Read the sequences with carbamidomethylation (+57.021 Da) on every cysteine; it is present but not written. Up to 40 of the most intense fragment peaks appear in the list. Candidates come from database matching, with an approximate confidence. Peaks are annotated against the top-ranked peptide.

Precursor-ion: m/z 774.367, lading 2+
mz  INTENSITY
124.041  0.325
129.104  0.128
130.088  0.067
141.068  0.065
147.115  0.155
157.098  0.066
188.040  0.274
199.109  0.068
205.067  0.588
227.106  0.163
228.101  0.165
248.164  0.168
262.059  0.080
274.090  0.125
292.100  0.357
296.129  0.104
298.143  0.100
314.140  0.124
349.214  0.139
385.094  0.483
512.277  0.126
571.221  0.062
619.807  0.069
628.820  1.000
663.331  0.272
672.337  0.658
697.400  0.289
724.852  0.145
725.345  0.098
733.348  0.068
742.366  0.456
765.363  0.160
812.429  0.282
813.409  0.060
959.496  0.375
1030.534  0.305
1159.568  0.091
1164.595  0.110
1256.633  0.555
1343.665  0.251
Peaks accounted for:
mz,ion
147.115,y1
248.164,y2
349.214,y3
512.277,y4
697.400,y6
812.429,y7
959.496,y8
1030.534,y9
1256.633,y11
628.820,y11++
1343.665,y12
672.337,y12++
205.067,b2
292.100,b3
129.104,y1-H2O
130.088,y1-NH3
663.331,y12-H2O++
141.068,b2-CH4SO
228.101,b3-CH4SO
274.090,b3-H2O
571.221,b6-H2O
742.366,precursor-CH4SO++
765.363,precursor-H2O++
199.109,int. PE-CO
227.106,int. PE
296.129,int. SPE-H2O
298.143,int. PEA
314.140,int. SPE
Ranking:
* GM[Oxidation]SPEAFDGKYTTK (99%)
Formula: C67H102N16O24S
Calculated monoisotopic mass: 1546.6974 Da
Explained intensity: 80%
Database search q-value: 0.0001
Observed mass: 1546.719 Da
Order not shown by the fragments: G1-M2, P4-E5, G9-K10

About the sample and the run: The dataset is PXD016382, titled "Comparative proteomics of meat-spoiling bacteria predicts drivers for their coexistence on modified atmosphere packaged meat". Recorded for this sample: material: bacterial cells; medium: meat simulation medium; time: exponential growth phase. Digest: trypsin. Fragmentation was carried out by HCD, with Q Exactive HF-X as the instrument.